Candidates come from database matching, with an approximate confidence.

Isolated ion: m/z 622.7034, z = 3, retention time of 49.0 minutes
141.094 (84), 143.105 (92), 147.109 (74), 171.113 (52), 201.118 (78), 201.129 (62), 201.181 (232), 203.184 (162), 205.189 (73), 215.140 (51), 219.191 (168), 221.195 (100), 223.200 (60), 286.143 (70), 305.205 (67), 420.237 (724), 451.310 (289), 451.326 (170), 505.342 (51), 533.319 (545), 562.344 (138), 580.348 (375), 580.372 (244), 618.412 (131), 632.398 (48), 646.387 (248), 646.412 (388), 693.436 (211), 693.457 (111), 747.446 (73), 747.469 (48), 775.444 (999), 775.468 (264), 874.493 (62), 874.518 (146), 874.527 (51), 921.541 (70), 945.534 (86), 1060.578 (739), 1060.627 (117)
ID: (+304.21)-DLLEVADILEK(+304.21) [high, 99%]
Precursor error: -4.7 ppm
Explained intensity: 61%
Bond coverage: 10 of 10
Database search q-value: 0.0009
Protein: GrpE protein homolog 1, mitochondrial (Grpel1, Q99LP6)
Species: Mus musculus
Order taken from the database: none
Interpreted peaks:
- 451.326: y1
- 580.372: y2
- 693.436: y3
- 921.541: y5
- 420.237: b1
- 533.319: b2
- 646.412: b3
- 775.444: b4
- 874.518: b5
- 945.534: b6
- 1060.578: b7
- 562.344: y2-H2O
- 618.412: a3
- 747.446: a4
- 171.113: internal VA

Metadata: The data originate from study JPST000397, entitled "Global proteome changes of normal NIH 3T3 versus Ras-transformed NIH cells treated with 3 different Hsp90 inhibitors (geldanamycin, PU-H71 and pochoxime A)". Taxonomy: Mus musculus. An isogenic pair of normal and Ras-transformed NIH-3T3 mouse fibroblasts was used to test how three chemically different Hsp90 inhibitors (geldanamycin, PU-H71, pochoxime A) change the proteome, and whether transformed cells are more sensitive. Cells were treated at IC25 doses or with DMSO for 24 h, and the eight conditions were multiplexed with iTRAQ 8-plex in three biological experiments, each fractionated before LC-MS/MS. Sample conditions: material: cultured fibroblast cells; time: 24 h treatment; medium: DMEM with 10% fetal bovine serum; mixed in run: normal NIH-3T3 and Ras-transformed NIH-3T3 cells treated with vehicle (DMSO), geldanamycin, PU-H71 or pochoxime A. Proteolysis was carried out with trypsin. The instrument was TripleTOF 5600.